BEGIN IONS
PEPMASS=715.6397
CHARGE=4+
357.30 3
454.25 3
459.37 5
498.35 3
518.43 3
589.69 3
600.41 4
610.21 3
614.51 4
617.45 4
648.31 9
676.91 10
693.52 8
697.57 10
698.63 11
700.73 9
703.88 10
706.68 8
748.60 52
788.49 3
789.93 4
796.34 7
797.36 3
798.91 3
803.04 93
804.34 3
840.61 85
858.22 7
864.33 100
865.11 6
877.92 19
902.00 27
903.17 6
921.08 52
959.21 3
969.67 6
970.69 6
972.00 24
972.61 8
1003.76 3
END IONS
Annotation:
- 864.33: y23^3
- 803.04: y21^3
- 840.61: y22^3
- 748.60: y20^3
- 921.08: y25^3
- 902.00: y24^3
- 972.00: y17^2
- 698.63: y12^2
- 700.73: y18^3
- 459.37: b9^2
- 617.45: b6
- 454.25: b5
- 788.49: y7
Rank 1: VGIALYGSRPYSSLNQHDIVQSLTLK
Probability: 99%
Elemental formula: C128H207N35O39 | Error: +0.2 ppm | Cleavages seen: 10 of 25 | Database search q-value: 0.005 | Protein match: Alanine racemase (alr2, A0A0H3K8K8) | Species: Staphylococcus aureus

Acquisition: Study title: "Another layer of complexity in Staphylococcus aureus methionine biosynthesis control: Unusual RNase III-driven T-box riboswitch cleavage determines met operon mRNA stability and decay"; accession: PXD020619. The specimen is from Staphylococcus aureus subsp. aureus str. Newman. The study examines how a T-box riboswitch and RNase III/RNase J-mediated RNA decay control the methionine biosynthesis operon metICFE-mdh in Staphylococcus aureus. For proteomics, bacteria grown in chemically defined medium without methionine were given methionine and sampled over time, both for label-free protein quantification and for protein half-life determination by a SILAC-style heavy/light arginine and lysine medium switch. Sample conditions: strain: Newman; material: cells; medium: chemically defined medium without methionine; treatment: methionine addition after methionine deprivation; dose: 10 mM methionine. The protease used was trypsin. The fragment scans are low resolution (about ±0.5 m/z).